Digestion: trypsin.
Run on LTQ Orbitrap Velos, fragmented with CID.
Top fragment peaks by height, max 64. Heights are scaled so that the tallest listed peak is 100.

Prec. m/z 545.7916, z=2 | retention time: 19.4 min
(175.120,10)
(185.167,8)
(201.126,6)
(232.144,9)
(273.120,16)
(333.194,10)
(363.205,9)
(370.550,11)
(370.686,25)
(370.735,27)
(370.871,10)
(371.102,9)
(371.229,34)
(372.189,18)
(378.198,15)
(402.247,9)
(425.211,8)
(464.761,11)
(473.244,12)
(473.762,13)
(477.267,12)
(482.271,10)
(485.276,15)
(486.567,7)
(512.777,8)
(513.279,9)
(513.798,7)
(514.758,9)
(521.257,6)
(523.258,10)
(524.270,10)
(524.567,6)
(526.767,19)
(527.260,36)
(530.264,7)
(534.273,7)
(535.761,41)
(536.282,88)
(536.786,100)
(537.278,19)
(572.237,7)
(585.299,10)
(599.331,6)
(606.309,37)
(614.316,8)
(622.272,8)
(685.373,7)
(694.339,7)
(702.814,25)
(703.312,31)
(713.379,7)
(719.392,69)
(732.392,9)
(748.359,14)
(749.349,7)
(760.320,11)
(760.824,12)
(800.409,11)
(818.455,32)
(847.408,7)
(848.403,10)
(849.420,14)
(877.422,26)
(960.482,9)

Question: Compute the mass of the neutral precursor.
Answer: Subtract 1.00728 from the m/z and multiply the result by 2: 1089.569 Da.

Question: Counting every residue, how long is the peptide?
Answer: 11 residues long.

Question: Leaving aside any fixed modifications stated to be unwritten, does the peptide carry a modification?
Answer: Modifications to report: none.

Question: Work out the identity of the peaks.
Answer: 378.198 (y4), 477.267 (y5 +V), 606.309 (y6 +E), 719.392 (y7 +L), 818.455 (y8 +V), 473.762 (y9(2+) +Q), 273.120 (b3 +SGQ), 372.189 (b4 +V), 485.276 (b5 +L), 614.316 (b6 +E), 713.379 (b7 +V), 800.409 (b8 +S), 464.761 (y9-H2O(2+)), 536.786 (precursor-H2O(2+)), 537.278 (precursor-NH3(2+))

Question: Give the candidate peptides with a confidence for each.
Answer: SGQVLEVSGSK - 99%

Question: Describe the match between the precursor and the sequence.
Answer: With a calculated m/z of 545.7906, the error comes to +1.9 ppm.

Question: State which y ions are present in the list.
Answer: y4, y5, y6, y7, y8 and y9.

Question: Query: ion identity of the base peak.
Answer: Ion: precursor-H2O(2+). m/z: 536.786. Corresponds to the whole peptide after loss of water.

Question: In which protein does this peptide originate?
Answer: V-type proton ATPase subunit B, brain isoform (ATP6V1B2, P21281), residues 83 to 93.